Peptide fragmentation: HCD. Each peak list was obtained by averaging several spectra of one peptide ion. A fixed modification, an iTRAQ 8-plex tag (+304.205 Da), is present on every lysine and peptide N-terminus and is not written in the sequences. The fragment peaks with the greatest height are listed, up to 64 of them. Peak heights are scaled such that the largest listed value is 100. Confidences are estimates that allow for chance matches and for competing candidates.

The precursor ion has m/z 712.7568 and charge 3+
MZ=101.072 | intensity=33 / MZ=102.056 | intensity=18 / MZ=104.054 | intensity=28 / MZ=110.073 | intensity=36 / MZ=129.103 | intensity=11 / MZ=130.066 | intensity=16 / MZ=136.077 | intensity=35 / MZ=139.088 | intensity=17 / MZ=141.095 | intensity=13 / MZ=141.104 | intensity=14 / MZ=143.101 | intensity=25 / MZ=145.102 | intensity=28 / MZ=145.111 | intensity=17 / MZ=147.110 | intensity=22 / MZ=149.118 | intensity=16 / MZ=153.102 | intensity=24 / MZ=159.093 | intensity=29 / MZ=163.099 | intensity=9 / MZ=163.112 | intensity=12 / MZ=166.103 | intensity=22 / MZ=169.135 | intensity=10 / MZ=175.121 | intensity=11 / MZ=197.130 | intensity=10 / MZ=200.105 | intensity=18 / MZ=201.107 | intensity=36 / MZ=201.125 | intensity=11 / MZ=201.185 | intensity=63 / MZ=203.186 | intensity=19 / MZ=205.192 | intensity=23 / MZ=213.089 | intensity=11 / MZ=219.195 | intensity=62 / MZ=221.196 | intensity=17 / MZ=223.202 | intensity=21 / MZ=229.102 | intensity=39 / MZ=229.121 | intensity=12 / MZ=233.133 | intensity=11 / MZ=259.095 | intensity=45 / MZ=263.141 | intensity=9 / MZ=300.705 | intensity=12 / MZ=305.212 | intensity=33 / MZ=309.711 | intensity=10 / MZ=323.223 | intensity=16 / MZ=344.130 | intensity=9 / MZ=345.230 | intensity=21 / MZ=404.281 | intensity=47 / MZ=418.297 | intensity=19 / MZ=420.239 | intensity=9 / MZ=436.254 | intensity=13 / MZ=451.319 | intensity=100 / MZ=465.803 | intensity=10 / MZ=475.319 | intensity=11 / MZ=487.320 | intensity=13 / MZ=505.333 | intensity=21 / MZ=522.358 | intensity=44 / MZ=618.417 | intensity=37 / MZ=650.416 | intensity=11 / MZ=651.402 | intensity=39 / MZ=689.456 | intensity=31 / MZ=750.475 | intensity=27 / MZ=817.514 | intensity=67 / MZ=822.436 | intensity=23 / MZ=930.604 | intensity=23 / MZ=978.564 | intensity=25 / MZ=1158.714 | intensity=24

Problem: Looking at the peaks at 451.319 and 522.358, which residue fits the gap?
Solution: The step is 71.039; alanine (A) has residue mass 71.037 and matches it.

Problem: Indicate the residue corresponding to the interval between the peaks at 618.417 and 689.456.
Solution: The distance between the peaks is 71.039, which fits the residue mass of alanine (A), 71.037.

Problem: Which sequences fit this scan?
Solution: VTLAQLLDPMVEAK
ID confidence: 99%

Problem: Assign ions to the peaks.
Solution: Q immonium at 101.072, E immonium at 102.056, M immonium at 104.054, intact tag at 305.212, internal-DPM at 344.130, b1 at 404.281, y1 at 451.319, b2-H2O at 487.320, b2 at 505.333, y2 at 522.358, b3 at 618.417, y3 at 651.402, b4 at 689.456, y4 at 750.475, b5 at 817.514, b6 at 930.604, y6 at 978.564, b8 at 1158.714

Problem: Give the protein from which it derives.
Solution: DNA-cytosine methyltransferase (dcm, P0AED9), residues 308 to 321.

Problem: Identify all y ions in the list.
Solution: y1, y2, y3, y4 and y6.

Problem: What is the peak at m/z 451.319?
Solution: m/z 451.319 represents y1, namely the last residue (K), charge 1+.

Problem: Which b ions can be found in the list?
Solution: b1, b2, b3, b4, b5, b6 and b8.